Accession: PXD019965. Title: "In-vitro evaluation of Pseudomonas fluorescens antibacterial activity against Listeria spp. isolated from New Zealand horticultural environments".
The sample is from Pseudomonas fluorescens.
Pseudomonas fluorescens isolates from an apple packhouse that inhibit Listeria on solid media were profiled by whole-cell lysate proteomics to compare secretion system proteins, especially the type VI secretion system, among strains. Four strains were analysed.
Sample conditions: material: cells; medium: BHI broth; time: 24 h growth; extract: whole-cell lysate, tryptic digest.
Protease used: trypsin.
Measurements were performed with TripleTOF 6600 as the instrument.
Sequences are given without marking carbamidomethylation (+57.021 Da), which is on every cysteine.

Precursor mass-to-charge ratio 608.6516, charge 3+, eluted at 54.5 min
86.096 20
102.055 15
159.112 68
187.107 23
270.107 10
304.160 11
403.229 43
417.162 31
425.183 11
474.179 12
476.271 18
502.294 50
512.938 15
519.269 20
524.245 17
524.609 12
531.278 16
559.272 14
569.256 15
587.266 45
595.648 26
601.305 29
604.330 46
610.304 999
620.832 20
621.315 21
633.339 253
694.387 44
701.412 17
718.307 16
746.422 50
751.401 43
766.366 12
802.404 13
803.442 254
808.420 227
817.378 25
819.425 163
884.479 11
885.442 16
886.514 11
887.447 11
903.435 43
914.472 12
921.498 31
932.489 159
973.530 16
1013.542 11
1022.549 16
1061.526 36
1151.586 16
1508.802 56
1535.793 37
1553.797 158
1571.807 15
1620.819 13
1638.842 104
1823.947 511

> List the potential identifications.
SVETQKETLGFQTEVK
Reliability: 0.99

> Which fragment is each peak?
ion	m/z
imm L/I	86.096
imm E	102.055
a2	159.112
b2	187.107
y4	476.271
y5	604.330
y6	751.401
b7	802.404
y7	808.420
y14^2+	819.425
b8-18	885.442
b8	903.435
y8	921.498
y9	1022.549
y10	1151.586
y13	1508.802
y14-17	1620.819
parent	1823.947